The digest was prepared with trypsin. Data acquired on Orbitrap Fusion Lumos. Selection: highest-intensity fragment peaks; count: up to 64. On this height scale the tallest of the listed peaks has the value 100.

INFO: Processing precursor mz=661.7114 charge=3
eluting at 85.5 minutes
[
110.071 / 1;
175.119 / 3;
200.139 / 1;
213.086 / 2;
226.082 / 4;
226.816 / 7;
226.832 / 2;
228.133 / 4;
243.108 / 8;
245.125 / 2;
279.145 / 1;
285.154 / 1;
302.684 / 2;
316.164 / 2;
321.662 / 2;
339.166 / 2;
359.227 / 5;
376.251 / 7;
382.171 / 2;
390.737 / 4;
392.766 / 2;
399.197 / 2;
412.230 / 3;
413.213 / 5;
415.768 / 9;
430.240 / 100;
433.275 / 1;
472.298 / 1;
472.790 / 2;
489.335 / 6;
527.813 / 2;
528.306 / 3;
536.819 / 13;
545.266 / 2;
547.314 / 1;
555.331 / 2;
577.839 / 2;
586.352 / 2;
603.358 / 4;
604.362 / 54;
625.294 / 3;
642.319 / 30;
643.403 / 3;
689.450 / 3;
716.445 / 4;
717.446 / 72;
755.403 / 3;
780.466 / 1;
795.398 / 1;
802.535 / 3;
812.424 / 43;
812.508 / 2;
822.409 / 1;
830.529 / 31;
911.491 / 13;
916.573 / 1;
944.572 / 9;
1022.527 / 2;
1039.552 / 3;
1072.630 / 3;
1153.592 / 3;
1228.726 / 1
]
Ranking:
  (+304.21)-AIDLLNQVGIPDPASR, almost certain
Modifications: a TMTpro tag on the N-terminus; Elemental formula: C81[13C]7H148N22[15N]2O27; Calculated monoisotopic mass: 1982.1121 Da; Bond coverage: 13 of 15; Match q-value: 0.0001; Observed mass: 1982.112 Da; Residues the ladder does not order: P13-S15
Annotated peaks: y1 +R at 175.119; y4 +PAS at 430.240; y5 +D at 545.266; y6 +P at 642.319; y6++ at 321.662; y7 +I at 755.403; y8 +G at 812.424; y9 +V at 911.491; y10 +Q at 1039.552; y11 +N at 1153.592; b1 +(+304.21)-A at 376.251; b2 +I at 489.335; b3 +D at 604.362; b4 +L at 717.446; b5 +L at 830.529; b6 +N at 944.572; b7 +Q at 1072.630; b9 +VG at 1228.726; y2-NH3 at 245.125; y3-NH3 at 316.164; y4-H2O at 412.230; y4-NH3 at 413.213; y6-NH3 at 625.294; y8-NH3 at 795.398; y10-NH3 at 1022.527; b3-H2O at 586.352; a4 at 689.450; a5 at 802.535; a6 at 916.573; internal-LN-CO at 200.139; internal-PD at 213.086; internal-LN at 228.133; internal-NQ at 243.108; internal-QVG at 285.154; internal-NQVG at 399.197